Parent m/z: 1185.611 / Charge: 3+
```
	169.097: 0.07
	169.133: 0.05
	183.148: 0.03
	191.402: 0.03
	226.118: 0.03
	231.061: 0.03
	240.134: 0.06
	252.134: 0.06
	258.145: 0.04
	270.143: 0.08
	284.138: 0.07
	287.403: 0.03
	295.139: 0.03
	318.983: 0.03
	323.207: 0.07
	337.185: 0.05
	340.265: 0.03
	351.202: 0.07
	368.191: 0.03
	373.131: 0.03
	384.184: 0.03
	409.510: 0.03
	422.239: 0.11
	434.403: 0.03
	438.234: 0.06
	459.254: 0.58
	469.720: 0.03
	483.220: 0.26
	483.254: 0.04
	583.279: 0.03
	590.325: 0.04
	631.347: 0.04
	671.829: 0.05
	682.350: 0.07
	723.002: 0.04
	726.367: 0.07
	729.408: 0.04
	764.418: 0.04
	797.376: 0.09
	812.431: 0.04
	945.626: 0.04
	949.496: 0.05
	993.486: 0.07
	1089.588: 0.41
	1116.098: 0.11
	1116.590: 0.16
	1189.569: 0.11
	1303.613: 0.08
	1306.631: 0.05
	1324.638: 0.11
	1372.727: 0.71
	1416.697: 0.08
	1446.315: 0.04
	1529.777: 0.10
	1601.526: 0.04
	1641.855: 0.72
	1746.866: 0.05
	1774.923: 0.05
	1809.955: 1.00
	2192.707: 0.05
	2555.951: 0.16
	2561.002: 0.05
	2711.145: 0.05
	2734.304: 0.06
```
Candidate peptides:
1. VSGAPAAQDPVTETPGPVAPAPATPWPLSSFVPSQK: 0.90
Mods: none
Formula: C162H248N40O50
Explained intensity: 74%
Bond coverage: 10 of 35
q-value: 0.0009
Precursor neutral mass: 3553.811 Da
Residues whose order the peaks leave open: V1-A6, A7-Q8, P10-V11, T12-T14, P15-A19, P20-A21, P22-T24, P25-W26, P27-V32, P33-K36
Labelled peaks:
| m/z | ion |
|---|---|
| 459.254 | y4 |
| 1089.588 | y10 |
| 1372.727 | y12 |
| 1641.855 | y15 |
| 1809.955 | y17 |
| 1116.098 | y22^2+ |
| 483.254 | b6 |
| 682.350 | b8 |
| 797.376 | b9 |
| 993.486 | b11 |
| 1324.638 | b14 |
| 258.145 | y2-NH3 |
| 812.431 | y15-H2O^2+ |
| 169.097 | b2-H2O |
| 226.118 | b3-H2O |
| 1306.631 | b14-H2O |
| 240.134 | int(APA) |
| 252.134 | int(PGP) |
| 270.143 | int(PAT) |
| 284.138 | int(PW) |
| 337.185 | int(APAP) |
| 351.202 | int(PGPV) |
| 368.191 | int(PAAQ) |
| 422.239 | int(PGPVA) |
| 438.234 | int(PAPAT) |
| 483.220 | int(PAAQD) |
| 631.347 | int(PLSSFV) |
| 1116.590 | y22^2+ 13C |

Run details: Origin (species): Mus musculus. Experimental condition: material: RNA pull-down eluate from differentiated neuronal cell lysate; extract: desthiobiotinylated RNA affinity purification. The protease here was trypsin. Acquisition instrument: Q Exactive HF. These are deconvoluted peaks, so an ion of higher charge, the precursor included, can appear at its 1+ m/z.